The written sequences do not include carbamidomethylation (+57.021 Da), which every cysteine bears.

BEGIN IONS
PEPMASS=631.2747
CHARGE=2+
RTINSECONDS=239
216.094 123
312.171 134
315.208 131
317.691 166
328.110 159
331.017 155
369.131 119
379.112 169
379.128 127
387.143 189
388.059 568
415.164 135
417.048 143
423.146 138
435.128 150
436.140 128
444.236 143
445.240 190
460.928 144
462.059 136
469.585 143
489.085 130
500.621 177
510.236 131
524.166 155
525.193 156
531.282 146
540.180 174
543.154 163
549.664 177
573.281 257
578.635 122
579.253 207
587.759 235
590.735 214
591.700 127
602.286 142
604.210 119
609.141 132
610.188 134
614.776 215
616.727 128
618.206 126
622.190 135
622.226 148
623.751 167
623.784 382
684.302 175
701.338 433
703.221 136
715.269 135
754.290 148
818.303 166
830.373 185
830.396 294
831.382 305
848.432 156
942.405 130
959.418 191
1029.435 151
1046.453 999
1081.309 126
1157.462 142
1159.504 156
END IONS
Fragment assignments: 444.236 y4; 573.281 y5; 701.338 y6; 830.373 y7; 959.418 y8; 1046.453 y9; 587.759 y10 2+; 216.094 b2; 818.303 b7; 684.302 y6-NH3; 942.405 y8-NH3; 1029.435 y9-NH3; 1157.462 y10-NH3; 579.253 y10-NH3 2+
ID: SQSEEQEEPAK [99%]
Mods: none | Theoretical neutral mass: 1260.5470 Da | Mass error: -9.6 ppm | Explained intensity: 30% | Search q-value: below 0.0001 | Neutral mass: 1260.535 Da

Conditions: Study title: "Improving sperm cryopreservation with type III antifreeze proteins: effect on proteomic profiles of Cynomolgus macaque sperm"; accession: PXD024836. Sample details: organism: Macaca fascicularis; material: sperm. Proteins were digested with trypsin. Which instrument? timsTOF Pro.